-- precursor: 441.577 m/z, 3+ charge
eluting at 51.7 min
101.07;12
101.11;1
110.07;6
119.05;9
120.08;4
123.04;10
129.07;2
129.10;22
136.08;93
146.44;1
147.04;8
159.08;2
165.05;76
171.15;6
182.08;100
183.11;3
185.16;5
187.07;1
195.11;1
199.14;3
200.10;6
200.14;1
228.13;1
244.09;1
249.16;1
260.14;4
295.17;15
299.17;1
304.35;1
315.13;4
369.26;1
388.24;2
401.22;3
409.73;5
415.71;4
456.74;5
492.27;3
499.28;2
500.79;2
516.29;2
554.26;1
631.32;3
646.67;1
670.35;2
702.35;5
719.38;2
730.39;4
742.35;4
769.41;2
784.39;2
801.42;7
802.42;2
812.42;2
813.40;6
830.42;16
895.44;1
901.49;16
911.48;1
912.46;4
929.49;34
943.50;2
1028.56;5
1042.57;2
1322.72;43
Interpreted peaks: Imm-Q = 101.07, a1+ = 101.11, Imm-Y = 136.08, int(DA-CO) = 159.08, int(VV-CO) = 171.15, y1+ = 182.08, int(DA) = 187.07, int(VV) = 199.14, int(AQ) = 200.10, int(QV-CO) = 200.14, int(QV) = 228.13, int(QD) = 244.09, b2+ = 260.14, y2+ = 295.17, int(QDA) = 315.13, b3+ = 388.24, b7++ = 415.71, b8-NH3++ = 456.74, b4-NH3+ = 499.28, b4+ = 516.29, b5+ = 631.32, b6+ = 702.35, b7-H2O+ = 812.42, b7-NH3+ = 813.40, b7+ = 830.42, a8+ = 901.49, b8-H2O+ = 911.48, b8-NH3+ = 912.46, b8+ = 929.49, b9+ = 1028.56, precursor+ = 1322.72
Top candidate: KMKQDAQVVLY
Conf.: almost certain, 99%
Mods: none
Calculated mass: 1321.7064 Da
Bonds covered: 9 of 10
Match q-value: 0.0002
Source protein: DNA-dependent protein kinase catalytic subunit (PRKDC, P78527)
Neutral mass: 1321.709 Da
Residues whose order the peaks leave open: K1-M2

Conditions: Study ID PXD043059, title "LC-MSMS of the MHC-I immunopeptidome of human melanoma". This one is from Homo sapiens. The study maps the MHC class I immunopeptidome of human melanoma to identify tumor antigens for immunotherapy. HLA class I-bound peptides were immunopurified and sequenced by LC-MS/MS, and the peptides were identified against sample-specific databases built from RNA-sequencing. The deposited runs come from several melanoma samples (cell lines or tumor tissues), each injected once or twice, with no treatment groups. Measurement was carried out with no protease digestion. Instrument = orbitrap.